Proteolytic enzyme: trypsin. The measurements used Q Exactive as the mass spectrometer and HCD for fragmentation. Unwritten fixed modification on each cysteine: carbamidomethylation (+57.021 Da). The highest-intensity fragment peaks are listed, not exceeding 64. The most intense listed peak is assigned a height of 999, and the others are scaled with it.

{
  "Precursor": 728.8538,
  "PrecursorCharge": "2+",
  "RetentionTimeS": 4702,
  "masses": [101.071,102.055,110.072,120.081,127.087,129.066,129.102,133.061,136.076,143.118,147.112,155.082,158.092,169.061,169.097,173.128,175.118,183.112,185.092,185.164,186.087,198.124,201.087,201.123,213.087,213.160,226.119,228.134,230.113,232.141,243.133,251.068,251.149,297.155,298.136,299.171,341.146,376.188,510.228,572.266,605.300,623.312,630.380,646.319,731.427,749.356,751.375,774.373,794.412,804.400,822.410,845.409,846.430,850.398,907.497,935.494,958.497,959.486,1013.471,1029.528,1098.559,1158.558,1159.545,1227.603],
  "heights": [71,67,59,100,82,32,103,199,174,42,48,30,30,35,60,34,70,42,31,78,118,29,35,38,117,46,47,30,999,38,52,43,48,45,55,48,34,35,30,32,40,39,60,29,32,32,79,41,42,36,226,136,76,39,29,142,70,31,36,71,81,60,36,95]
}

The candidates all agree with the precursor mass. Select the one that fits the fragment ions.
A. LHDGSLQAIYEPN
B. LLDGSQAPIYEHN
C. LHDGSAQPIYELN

Candidate A.

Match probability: 99%
Peaks accounted for: [(101.071, "immonium Q"), (102.055, "immonium E"), (110.072, "immonium H"), (133.061, "y1"), (136.076, "immonium Y"), (173.128, "internal SL-CO"), (183.112, "internal SL-H2O"), (201.123, "internal SL"), (213.087, "y2-NH3"), (230.113, "y2"), (251.149, "b2"), (341.146, "y3-H2O"), (376.188, "b7^2"), (510.228, "b5"), (605.300, "b6-H2O"), (623.312, "b6"), (751.375, "b7"), (794.412, "a8"), (804.400, "b8-H2O"), (822.410, "b8"), (907.497, "a9"), (935.494, "b9"), (1098.559, "b10"), (1227.603, "b11")]